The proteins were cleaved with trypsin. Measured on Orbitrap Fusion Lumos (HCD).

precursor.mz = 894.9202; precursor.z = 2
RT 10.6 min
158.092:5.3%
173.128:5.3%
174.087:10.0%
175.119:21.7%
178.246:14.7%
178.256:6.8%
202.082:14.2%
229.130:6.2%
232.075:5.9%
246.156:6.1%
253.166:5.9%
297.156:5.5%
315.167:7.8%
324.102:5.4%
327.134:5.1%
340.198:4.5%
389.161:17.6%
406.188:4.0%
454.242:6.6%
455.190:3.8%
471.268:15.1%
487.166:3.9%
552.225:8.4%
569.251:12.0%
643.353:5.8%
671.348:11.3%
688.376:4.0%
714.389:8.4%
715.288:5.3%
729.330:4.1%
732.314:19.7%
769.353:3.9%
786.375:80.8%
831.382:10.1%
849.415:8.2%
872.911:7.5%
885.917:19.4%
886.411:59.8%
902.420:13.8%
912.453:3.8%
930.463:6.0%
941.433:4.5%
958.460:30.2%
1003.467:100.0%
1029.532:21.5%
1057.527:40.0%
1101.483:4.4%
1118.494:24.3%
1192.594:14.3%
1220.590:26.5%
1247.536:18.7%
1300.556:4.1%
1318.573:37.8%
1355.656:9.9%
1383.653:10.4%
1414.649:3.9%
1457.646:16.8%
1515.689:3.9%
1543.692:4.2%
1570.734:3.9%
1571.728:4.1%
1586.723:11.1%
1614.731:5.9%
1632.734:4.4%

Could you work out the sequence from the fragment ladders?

Precursor neutral mass is 1787.826 Da (m/z 894.9202, charge state 2+).

The y series goes from the C-terminus, and its starting value is water plus a proton (19.018):
y1 175.119: +156.101 = R
y2 246.156: +71.037 = A
y3 406.188: +160.032 = C(+57.02)
y4 569.251: +163.063 = Y
y5 732.314: +163.063 = Y
y6 831.382: +99.068 = V
y7 902.420: +71.038 = A
y8 1003.467: +101.047 = T
y9 1118.494: +115.027 = D
y10 1247.536: +129.042 = E
y11 1318.573: +71.037 = A
MH+ minus the last y ion: 470.26 = a gap (residues unknown)

Starting from a proton (1.007), the b series reads from the N-terminus:
b2 202.082: +201.075 = a gap that could be N + S
b3 315.167: +113.085 = L/I
b4 471.268: +156.101 = R
b6 671.348: +200.080 = a gap that could be A + E
b7 786.375: +115.027 = D
b9 958.460: +172.085 = a gap that could be A + T
b10 1057.527: +99.067 = V
b11 1220.590: +163.063 = Y
b12 1383.653: +163.063 = Y
b13 1543.692: +160.039 = C(+57.02)
b14 1614.731: +71.039 = A
Whole peptide (MH+, less water) minus the last b ion: 156.09 = R

Result: <gap 201.075>LRAEDTAVYYC[+57.0215]AR, incomplete where a mass is shown. Mass does not tell L from I, so L stands for either.

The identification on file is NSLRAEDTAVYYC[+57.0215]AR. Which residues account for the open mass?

NS accounts for the 201.075 gap (calc. 201.075).
Calculated mass 1787.826 Da; observed 1787.826 Da.

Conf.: confident, 99%
Marked peaks:
  158.092 y1-NH3
  174.087 a2
  175.119 y1
  202.082 b2
  229.130 y2-NH3
  232.075 internal-C[+57.0215]A
  246.156 y2
  297.156 b3-H2O
  315.167 b3
  324.102 internal-YC[+57.0215]
  327.134 internal-YY
  389.161 y3-NH3
  406.188 y3
  454.242 b4-NH3
  471.268 b4
  487.166 internal-YYC[+57.0215]
  552.225 y4-NH3
  569.251 y4
  643.353 a6
  671.348 b6
  715.288 y5-NH3
  729.330 y12-NH3^2
  732.314 y5
  769.353 b7-NH3
  786.375 b7
  831.382 y6
  885.917 precursor-H2O^2
  886.411 precursor-NH3^2
  902.420 y7
  930.463 a9
  941.433 b9-NH3
  958.460 b9
  1003.467 y8
  1029.532 a10
  1057.527 b10
  1118.494 y9
  1192.594 a11
  1220.590 b11
  1247.536 y10
  1300.556 y11-H2O
  1318.573 y11
  1355.656 a12
  1383.653 b12
  1457.646 y12-NH3
  1515.689 a13
  1543.692 b13
  1570.734 y13-NH3
  1571.728 y13-NH3 iso1
  1586.723 a14
  1614.731 b14